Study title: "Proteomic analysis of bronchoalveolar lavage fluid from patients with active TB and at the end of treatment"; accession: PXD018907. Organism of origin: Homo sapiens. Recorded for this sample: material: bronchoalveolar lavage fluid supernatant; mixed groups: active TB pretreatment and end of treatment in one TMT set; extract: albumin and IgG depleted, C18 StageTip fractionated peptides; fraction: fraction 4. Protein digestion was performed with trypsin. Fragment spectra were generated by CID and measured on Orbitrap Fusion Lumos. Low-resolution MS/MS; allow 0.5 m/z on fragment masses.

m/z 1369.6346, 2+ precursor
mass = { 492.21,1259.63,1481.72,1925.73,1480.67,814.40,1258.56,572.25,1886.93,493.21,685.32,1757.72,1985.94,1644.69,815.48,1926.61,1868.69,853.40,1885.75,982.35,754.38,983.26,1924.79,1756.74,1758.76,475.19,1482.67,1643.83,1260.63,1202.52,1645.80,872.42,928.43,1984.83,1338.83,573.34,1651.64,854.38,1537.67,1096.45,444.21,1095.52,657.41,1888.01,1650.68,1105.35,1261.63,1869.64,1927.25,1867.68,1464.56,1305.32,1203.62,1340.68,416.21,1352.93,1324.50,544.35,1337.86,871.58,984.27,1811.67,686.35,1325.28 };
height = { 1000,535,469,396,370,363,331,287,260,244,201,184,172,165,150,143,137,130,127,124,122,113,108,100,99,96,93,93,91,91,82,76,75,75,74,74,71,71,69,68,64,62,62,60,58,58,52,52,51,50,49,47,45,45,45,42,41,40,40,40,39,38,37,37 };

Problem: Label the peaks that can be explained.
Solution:
- y4, 492.21
- y6, 754.38
- y8, 982.35
- y9, 1095.52
- y10, 1258.56
- y13, 1650.68
- y16, 1924.79
- b2, 444.21
- b3, 572.25
- b4, 685.32
- b5, 814.40
- b6, 871.58
- b7, 928.43
- b9, 1202.52
- b11, 1480.67
- b12, 1643.83
- b13, 1756.74
- b14, 1885.75
- b15, 1984.83
- y4-NH3, 475.19
- b14-NH3, 1868.69
- a2, 416.21
- a3, 544.35
- a4, 657.41
- y7 or b6-H2O, 853.40
- y4 M+1, 493.21
- b3 M+1, 573.34
- b4 M+1, 686.35
- b5 M+1, 815.48
- b9 M+1, 1203.62
- y13 M+1, 1651.64
- b14-NH3 M+1, 1869.64

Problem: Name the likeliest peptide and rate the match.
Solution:
- [TMT6plex]-DVQLEGGC[Carbamidomethyl]NYDYIEVFDGPYR (0.99)

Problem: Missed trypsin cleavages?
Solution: The peptide contains none.

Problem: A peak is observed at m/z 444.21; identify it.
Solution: Peak at m/z 444.21, assigned b2: the first 2 residues (DV), charge 1+.

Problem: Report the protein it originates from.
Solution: Scavenger receptor cysteine-rich domain-containing protein DMBT1 (DMBT1, Q9UGM3), residues 2052 to 2072.

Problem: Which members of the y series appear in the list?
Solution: y4, y6, y8, y9, y10, y13 and y16.